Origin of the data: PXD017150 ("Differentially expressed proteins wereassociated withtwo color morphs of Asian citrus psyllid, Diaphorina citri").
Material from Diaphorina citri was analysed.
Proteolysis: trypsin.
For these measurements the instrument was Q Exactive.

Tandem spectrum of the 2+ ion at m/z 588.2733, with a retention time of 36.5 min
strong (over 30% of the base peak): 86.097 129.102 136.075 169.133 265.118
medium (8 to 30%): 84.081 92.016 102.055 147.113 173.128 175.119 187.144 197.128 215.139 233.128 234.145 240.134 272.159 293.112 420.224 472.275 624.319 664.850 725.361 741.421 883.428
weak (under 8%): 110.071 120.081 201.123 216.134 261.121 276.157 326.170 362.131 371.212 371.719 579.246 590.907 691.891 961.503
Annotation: y(1) +K (147.11), y(2) +S (234.15), y(3) +W (420.22), y(5) +GF (624.32), y(6) +T (725.36), y(8) +SA (883.43), b(2) +YE (293.11), y(1)-H2O (129.10), y(2)-H2O (216.13), b(3)-H2O (362.13), a(2) (265.12), imm(K-NH3) (84.08), imm(E) (102.06), imm(F) (120.08), imm(Y) (136.08)
Candidates: {"YESATGFWSK": "99%"}
Modified residues: none
Elemental formula: C55H74N12O17
Monoisotopic mass: 1174.5295 Da
Precursor error: +2.2 ppm
Intensity explained: 55%
Backbone bonds with an ion: 6 of 9
Stretches of unproven order: Y1-E2, S3-A4, G6-F7